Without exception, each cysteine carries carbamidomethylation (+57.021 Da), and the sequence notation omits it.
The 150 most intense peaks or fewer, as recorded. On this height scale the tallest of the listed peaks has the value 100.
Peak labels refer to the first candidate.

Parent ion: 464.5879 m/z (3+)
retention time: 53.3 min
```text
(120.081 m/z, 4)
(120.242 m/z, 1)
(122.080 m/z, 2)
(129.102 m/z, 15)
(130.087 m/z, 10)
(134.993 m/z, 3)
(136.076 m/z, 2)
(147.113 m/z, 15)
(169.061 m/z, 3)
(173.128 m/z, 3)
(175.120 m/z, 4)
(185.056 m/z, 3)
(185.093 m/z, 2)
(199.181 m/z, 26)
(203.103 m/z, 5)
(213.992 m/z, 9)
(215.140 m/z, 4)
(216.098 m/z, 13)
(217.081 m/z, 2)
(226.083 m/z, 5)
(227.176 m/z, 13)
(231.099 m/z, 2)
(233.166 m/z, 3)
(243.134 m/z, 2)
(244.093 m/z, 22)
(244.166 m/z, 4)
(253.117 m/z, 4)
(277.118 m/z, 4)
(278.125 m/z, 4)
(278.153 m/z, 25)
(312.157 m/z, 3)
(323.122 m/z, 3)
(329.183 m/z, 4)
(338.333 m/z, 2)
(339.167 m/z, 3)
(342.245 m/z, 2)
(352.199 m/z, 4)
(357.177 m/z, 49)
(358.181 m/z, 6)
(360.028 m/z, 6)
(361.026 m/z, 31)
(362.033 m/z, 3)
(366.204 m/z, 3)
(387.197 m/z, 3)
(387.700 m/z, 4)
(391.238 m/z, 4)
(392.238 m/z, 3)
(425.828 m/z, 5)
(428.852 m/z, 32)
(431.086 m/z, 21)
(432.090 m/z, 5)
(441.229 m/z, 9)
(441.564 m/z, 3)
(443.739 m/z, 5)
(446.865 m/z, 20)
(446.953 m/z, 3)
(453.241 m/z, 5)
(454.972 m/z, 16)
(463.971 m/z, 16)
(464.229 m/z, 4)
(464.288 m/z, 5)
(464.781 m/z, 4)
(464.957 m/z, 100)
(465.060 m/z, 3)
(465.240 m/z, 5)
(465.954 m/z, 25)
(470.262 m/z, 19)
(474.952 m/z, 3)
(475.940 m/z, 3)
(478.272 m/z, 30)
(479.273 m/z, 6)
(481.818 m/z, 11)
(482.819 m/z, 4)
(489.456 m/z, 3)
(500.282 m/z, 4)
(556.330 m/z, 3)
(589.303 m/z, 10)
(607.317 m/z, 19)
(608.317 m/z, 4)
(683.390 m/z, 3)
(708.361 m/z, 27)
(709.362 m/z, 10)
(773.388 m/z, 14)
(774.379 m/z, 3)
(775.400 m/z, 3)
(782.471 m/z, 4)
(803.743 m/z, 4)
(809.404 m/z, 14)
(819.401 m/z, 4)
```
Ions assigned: y1 +K 147.113, y2 +M 278.153, y3 +I 391.238, y4 +S 478.272, y5 +E 607.317, y6 +T 708.361, y7 +T 809.404, b2 +NE 244.093, b3 +L 357.177, b4 +I 470.262, y1-H2O 129.102, y1-NH3 130.087, y5-H2O 589.303, b2-H2O 226.083, b3-H2O 339.167, b4-NH3 453.241, a2 216.098, a3 329.183, TT-H2O internal 185.093, LI-CO internal 199.181, TT internal 203.103, LT internal 215.140, ES internal 217.081, LI internal 227.176, TE internal 231.099, EL internal 243.134, b3 isotope 358.181, y4 isotope 479.273, y5 isotope 608.317, y6 isotope 709.362
Proposed peptides:
1. NELILTTESIMK [very high, 99%]
Modified residues: none; Formula: C60H106N14O21S; Share of listed intensity explained: 44%; Backbone bonds with an ion: 10 of 11; Protein: DNA-directed RNA polymerase III subunit RPC1 (POLR3A, O14802); Residues: 943-954; Order taken from the database: N1-E2

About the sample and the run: Taxonomy: Homo sapiens. Protease for the digest: trypsin. Ions fragmented via HCD.